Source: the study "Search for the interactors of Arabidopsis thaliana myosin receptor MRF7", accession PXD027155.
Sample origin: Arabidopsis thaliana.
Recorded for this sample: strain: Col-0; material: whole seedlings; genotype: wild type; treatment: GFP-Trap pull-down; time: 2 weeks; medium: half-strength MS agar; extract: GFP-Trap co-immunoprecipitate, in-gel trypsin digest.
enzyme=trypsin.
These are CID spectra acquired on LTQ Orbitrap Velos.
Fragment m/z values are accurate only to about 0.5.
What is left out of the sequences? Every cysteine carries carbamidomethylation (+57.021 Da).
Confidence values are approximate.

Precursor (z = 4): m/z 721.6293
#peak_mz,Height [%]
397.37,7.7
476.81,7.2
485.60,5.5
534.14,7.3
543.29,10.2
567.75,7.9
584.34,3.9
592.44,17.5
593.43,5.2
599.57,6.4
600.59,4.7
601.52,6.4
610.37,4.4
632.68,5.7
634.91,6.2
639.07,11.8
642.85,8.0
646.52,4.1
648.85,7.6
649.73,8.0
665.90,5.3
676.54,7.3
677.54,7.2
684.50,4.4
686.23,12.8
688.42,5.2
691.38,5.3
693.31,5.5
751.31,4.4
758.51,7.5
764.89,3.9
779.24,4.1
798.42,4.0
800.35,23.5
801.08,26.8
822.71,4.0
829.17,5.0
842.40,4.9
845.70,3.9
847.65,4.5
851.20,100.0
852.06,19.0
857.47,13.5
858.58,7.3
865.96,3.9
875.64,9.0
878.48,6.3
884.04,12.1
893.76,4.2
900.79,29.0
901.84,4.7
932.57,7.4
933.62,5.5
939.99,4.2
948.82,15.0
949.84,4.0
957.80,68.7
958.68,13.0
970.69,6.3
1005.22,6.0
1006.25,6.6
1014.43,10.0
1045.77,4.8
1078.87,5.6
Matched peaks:
  800.35 y13++
  851.20 y14++
  900.79 y15++
  957.80 y16++
  639.07 y16+++
  1014.43 y17++
  543.29 b5
  857.47 b8
  592.44 b11++
  642.85 b12++
  858.58 b8 isotope
Best match: GRDTLGQEINVTCE[+14.0157]VQQLLGNNRVR, probability 35%